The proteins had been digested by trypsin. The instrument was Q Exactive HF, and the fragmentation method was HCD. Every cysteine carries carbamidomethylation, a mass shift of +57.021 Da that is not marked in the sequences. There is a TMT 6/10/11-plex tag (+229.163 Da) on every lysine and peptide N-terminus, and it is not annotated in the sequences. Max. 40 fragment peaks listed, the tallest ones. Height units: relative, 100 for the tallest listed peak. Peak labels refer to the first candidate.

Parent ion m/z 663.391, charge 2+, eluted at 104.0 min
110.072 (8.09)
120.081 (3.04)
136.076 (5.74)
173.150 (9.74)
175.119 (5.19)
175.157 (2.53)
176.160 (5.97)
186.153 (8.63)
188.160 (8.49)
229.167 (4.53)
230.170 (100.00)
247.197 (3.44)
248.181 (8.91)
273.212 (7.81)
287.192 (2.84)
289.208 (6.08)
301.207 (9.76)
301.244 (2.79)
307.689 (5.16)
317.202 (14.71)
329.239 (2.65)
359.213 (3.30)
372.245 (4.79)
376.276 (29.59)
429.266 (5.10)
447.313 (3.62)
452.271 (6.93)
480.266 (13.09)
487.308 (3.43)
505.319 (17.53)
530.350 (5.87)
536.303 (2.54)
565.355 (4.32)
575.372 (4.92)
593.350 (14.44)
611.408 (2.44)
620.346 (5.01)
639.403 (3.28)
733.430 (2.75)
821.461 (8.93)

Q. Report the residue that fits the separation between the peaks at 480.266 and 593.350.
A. Taking the difference yields 113.084, in agreement with leucine or isoleucine (L/I), residue mass 113.084.

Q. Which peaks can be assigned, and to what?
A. 136.08 imm(Y); 230.17 tag ion; 289.21 a1; 317.20 b1; 376.28 y1; 452.27 a2; 480.27 b2; 487.31 y2-18; 505.32 y2; 565.36 a3; 593.35 b3; 620.35 y3; 733.43 y4; 821.46 b5

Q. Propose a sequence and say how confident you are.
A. SYLIDEK
Reliability: firm

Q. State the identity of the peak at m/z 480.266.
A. mz=480.266; ion=b2; description=the first 2 residues (SY), charge 1+